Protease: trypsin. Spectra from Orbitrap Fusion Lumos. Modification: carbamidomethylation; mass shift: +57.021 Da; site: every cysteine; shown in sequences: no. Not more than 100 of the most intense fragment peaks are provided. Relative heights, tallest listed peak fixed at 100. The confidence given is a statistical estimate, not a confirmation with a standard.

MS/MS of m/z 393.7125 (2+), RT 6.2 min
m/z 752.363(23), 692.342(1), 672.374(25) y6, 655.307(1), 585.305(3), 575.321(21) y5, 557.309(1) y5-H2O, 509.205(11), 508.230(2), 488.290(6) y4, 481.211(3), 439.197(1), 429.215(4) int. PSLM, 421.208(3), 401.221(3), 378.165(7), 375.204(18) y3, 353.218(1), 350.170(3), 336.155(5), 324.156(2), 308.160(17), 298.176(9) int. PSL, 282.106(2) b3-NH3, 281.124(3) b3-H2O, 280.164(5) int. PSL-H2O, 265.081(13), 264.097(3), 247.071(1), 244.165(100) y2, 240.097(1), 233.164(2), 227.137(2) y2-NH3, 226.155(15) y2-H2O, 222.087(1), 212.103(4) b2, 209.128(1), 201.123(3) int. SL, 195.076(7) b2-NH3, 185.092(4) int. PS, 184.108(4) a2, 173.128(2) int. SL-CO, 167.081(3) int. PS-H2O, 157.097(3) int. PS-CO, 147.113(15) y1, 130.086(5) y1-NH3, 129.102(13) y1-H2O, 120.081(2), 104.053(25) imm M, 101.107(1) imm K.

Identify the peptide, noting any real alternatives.
NPSLMPK [firm]

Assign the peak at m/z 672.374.
m/z 672.374 represents y6, namely the last 6 residues (PSLMPK), charge 1+.